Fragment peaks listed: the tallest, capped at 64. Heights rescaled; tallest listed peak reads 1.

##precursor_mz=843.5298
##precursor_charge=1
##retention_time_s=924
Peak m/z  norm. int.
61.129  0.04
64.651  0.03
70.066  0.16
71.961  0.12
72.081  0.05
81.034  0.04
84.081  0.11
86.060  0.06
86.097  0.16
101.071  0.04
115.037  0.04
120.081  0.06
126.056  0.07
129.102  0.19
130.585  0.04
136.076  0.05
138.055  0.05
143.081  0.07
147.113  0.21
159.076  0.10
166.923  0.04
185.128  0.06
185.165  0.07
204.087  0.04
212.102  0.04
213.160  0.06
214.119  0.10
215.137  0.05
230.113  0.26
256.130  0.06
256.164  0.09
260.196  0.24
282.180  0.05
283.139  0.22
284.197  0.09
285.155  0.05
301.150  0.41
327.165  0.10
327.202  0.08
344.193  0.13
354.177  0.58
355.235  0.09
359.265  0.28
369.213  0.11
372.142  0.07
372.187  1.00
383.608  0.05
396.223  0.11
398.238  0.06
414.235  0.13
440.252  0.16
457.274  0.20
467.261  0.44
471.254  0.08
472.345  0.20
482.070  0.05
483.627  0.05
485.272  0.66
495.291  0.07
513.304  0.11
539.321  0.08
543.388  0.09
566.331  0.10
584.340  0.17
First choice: SAAAALVLK
P(correct): 99%
Calculated monoisotopic mass: 842.5226 Da; Precursor error: -0.0 ppm; Cleavages seen: 7 of 8; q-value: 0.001; From protein: Talin-1 (TLN1, Q9Y490); Position in protein: 677-685; Organism: Homo sapiens
Interpreted peaks: b5 372.187 | b6 485.272 | b5-H2O 354.177 | b6-H2O 467.261 | b4 301.150 | y3 359.265 | b3 230.113 | y2 260.196 | b4-H2O 283.139 | y1 147.113 | a6 457.274 | y4 472.345 | y1-H2O 129.102 | b7 584.340 | immonium L/I 86.097 | a5 344.193 | immonium K-NH3 84.081 | b2 159.076 | AAA internal 214.119 | b7-H2O 566.331 | AALV internal 355.235 | y5 543.388 | AAL internal 256.164 | ALV internal 284.197 | AAAL internal 327.202 | AA internal 143.081 | LV-CO internal 185.165 | LV internal 213.160 | AL internal 185.128 | AAAA internal 285.155 | immonium V 72.081

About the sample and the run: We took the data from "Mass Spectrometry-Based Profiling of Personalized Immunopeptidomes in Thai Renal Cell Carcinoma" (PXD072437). Species of origin: Homo sapiens. Conditions of this sample: material: kidney tumour tissue; clinical group: renal cell carcinoma; extract: HLA class I immunopeptides (W6/32 immunoprecipitation); fraction: 2. Prep note: protease digestion skipped. Measurements were performed with Q Exactive HF as the instrument.